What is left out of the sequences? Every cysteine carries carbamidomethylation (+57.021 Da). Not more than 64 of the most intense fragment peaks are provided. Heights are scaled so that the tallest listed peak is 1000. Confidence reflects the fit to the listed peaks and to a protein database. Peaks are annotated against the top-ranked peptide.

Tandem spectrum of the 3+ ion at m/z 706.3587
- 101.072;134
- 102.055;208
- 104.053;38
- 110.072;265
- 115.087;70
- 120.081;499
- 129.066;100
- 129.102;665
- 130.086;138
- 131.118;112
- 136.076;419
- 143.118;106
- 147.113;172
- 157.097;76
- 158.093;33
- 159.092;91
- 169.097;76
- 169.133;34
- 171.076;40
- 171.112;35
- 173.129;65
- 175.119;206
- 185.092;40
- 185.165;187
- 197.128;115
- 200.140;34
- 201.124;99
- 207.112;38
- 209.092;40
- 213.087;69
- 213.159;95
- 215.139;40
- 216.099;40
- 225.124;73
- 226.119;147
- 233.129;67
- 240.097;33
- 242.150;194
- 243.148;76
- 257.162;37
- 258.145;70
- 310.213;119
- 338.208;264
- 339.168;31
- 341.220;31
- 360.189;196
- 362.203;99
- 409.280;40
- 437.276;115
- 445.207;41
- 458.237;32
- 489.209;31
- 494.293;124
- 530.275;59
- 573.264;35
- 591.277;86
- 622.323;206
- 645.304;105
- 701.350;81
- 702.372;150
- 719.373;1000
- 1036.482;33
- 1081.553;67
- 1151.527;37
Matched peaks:
719.373 y6
129.102 y1-H2O
136.076 Y immonium
338.208 b3
102.055 E immonium
622.323 y5
360.189 y6(2+)
185.165 internal-IV-CO
147.113 y1
130.086 y1-NH3
101.072 Q immonium
494.293 b5
310.213 a3
437.276 b4
197.128 a2
362.203 y3
213.159 internal-IV
157.097 internal-VG
225.124 b2
258.145 y2-NH3
445.207 internal-PPYS
216.099 internal-SQ
409.280 a4
207.112 b2-H2O
104.053 M immonium
257.162 y2-H2O
1151.527 y10
573.264 internal-PPYSQ
1036.482 y9
Possible sequences:
1. [Gln->pyro-Glu]-QLIVGVNKMDSTEPPYSQK, probability 99%
Calculated monoisotopic mass: 2116.0511 Da
Mass error: +1.5 ppm
Explained intensity: 60%
Backbone bonds with an ion: 10 of 18
Precursor neutral mass: 2116.054 Da
Order taken from the database: Q1-L2, V6-M9, S11-E13, P15-Y16, S17-Q18

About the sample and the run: Taxonomy: Homo sapiens. Experimental condition: material: peripheral blood mononuclear cells; treatment: untreated control; extract: cytoplasmic proteins; method: LC-MS/MS, Q Exactive. Protein cleavage by trypsin. The fragmentation method was HCD.